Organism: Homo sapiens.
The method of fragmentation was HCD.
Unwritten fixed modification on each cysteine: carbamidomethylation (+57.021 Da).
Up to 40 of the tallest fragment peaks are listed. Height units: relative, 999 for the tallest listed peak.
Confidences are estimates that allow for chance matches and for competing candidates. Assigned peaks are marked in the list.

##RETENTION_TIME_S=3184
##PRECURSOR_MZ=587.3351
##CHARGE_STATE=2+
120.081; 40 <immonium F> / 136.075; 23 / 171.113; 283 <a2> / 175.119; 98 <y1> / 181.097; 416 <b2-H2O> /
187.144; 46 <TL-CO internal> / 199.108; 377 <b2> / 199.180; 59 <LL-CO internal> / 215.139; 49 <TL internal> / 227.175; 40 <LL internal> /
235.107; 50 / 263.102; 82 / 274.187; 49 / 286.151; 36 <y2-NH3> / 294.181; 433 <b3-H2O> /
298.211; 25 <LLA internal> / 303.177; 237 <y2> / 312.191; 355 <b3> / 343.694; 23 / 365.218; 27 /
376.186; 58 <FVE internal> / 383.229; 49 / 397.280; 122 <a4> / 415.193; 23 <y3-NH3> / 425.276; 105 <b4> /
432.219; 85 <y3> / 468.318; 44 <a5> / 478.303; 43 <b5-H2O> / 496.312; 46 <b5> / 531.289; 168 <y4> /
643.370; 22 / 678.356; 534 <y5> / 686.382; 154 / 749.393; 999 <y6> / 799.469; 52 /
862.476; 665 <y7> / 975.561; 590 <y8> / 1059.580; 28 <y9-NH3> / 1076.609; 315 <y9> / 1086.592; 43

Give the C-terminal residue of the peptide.
R, that is, arginine.

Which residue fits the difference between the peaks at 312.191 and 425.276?
Spacing 113.085 -> leucine or isoleucine (L/I), residue mass 113.084.

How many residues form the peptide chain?
Peptide length = 10 residues.

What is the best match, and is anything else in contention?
{"PTLLAFVEQR": "secure, 99%"}